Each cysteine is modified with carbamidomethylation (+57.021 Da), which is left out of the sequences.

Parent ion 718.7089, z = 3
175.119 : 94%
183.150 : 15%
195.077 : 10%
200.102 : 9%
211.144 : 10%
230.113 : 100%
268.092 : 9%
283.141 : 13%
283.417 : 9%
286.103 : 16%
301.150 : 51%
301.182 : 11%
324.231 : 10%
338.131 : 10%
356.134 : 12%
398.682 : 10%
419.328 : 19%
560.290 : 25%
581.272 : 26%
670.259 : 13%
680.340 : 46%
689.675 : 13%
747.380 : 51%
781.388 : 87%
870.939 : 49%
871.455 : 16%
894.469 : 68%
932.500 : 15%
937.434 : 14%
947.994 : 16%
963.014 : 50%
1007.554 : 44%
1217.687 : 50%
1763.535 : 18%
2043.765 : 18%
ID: TQALGDSIIPIIITVYQDR plus a calcium ion in place of two protons (+37.947 Da), site not determined (90%)
Protein match: Large ribosomal subunit protein uL11 (rplK, P62432); Organism: Bdellovibrio bacteriovorus
Interpreted peaks: y1 at 175.119; internal-IP-CO at 183.150; internal-QA at 200.102; internal-IP at 211.144; b2 at 230.113; b3-H2O at 283.141; b3 at 301.150; internal-IIP at 324.231; y4 at 581.272; y5 at 680.340; y6 at 781.388; y15++ at 870.939; y7 at 894.469; b9 at 937.434; y17++ at 963.014; y8 at 1007.554; y10 at 1217.687

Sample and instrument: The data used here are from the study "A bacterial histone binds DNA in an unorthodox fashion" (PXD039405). Sample details: organism: Bdellovibrio bacteriovorus; material: cells; extract: whole cell extract; method: Q Exactive, HCD, 120 min gradient. Proteins were digested with trypsin. Ions fragmented via HCD.